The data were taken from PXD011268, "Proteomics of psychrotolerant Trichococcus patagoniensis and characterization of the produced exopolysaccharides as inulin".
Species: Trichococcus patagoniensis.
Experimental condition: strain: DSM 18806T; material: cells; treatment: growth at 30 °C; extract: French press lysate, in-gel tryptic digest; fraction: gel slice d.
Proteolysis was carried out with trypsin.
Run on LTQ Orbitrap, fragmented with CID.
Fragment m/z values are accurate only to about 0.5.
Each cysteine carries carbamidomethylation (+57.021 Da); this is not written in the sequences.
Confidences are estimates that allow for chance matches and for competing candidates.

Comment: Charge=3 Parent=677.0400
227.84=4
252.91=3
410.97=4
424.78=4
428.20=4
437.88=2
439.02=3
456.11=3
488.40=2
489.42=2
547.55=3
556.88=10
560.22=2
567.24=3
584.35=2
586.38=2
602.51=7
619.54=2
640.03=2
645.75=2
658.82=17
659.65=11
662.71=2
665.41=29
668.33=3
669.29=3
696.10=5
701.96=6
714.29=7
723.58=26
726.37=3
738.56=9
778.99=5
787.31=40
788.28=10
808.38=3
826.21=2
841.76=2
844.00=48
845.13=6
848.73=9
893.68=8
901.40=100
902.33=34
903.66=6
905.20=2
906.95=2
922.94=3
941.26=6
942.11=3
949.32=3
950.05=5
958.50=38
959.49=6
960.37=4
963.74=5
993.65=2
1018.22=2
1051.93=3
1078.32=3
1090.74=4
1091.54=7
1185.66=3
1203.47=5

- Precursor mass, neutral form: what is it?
  2028.098 Da, the result of (m/z minus 1.00728) times 3.

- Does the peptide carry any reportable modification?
  No, none.

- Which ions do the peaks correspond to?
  [(456.11, "b4"), (567.24, "b5-NH3"), (584.35, "b5"), (602.51, "y10²⁺"), (658.82, "y11²⁺"), (723.58, "y12²⁺"), (787.31, "y13²⁺"), (808.38, "b7-H2O"), (844.00, "y14²⁺"), (848.73, "y7"), (901.40, "y15²⁺"), (958.50, "y16²⁺"), (1090.74, "y9")]

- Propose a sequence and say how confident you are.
  LNDLQEIILEPNFTNKK (99%)

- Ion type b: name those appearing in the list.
  b4 and b5.

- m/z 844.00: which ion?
  At m/z 844.00 the ion is y14²⁺, which denotes the last 14 residues (LQEIILEPNFTNKK), charge 2+.

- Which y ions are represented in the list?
  y7, y9, y10, y11, y12, y13, y14, y15 and y16.

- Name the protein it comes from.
  Uncharacterized protein DUF1788 (C8U37_11464, A0A2T5IHM1), residues 8 to 24.